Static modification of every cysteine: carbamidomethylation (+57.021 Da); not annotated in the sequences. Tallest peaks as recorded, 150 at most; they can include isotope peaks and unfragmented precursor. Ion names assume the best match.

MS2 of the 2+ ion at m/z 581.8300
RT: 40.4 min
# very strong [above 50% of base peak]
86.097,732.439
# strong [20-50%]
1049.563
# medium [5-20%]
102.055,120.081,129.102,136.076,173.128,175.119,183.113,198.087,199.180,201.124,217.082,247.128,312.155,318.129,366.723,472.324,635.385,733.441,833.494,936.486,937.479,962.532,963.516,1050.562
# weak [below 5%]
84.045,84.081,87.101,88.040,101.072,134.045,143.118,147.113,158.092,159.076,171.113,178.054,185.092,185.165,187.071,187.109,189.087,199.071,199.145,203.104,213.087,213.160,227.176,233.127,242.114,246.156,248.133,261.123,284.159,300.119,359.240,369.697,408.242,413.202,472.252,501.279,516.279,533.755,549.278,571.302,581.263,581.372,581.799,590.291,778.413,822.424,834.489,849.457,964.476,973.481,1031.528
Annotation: 86.097 is immonium L/I, 732.439 is y6, 1049.563 is y9, 173.128 is a2, 962.532 is y8, 833.494 is y7, 733.441 is y6 isotope, 201.124 is b2, 175.119 is y1, 199.180 is internal-LL-CO, 1050.562 is y9 isotope, 312.155 is b3-H2O, 102.055 is immonium E, 366.723 is y6++, 136.076 is immonium Y, 318.129 is internal-SET, 635.385 is y5, 183.113 is b2-H2O, 217.082 is internal-SE, 472.324 is y4, 246.156 is y2, 227.176 is internal-LL, 300.119 is internal-SET-H2O, 84.045 is immonium E-H2O, 261.123 is internal-PY, 516.279 is y9-H2O++, 233.127 is internal-PY-CO, 158.092 is y1-NH3, 359.240 is y3, 87.101 is immonium L/I isotope, 199.071 is internal-SE-H2O, 189.087 is internal-SE-CO, 413.202 is b4-H2O, 408.242 is y7-H2O++
Best candidate: ISETPYLLAR - 0.99
PTMs: none
Elemental formula: C53H87N13O16
Calculated monoisotopic mass: 1161.6394 Da
Precursor error: +5.2 ppm
Intensity explained: 72%
Cleavages seen: 9 of 9
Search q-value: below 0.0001
Species: Amycolatopsis mediterranei

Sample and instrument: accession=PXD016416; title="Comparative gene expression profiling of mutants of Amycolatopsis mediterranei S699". Taxon: Amycolatopsis mediterranei S699. Experimental condition: material: cells. The digesting enzyme was trypsin. Instrument used: Q Exactive.